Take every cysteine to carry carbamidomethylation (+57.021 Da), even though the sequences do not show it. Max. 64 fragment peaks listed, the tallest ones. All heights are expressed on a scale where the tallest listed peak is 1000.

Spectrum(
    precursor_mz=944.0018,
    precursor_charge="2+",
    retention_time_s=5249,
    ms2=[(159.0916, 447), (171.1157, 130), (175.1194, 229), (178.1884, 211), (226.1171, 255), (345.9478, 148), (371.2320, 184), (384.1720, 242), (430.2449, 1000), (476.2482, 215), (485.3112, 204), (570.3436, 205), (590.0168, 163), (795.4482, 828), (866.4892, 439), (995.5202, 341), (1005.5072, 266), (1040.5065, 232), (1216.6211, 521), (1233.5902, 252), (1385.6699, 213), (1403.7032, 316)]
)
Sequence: LKELGINNMGELVSVDR
Match confidence: 90%
Error: -2.2 ppm | Bonds covered: 6 of 16 | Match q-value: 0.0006 | Protein match: Leucine-rich repeat neuronal protein 1 (LRRN1, Q6UXK5) | Location: 289-305 | Species: Homo sapiens
Annotated peaks: 1403.7032 y(13); 1005.5072 y(9); 1233.5902 y(11); 175.1194 y(1); 476.2482 y(4); 371.2320 b(3)

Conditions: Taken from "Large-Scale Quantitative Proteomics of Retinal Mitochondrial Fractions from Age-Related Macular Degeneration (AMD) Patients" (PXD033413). Sample organism: Homo sapiens. Experimental condition: material: retinal pigment epithelium, organelle-enriched fraction; clinical group: no AMD (Minnesota Grading System stage 1). Enzymatic digestion was performed using trypsin. Instrument used: Orbitrap Fusion Lumos.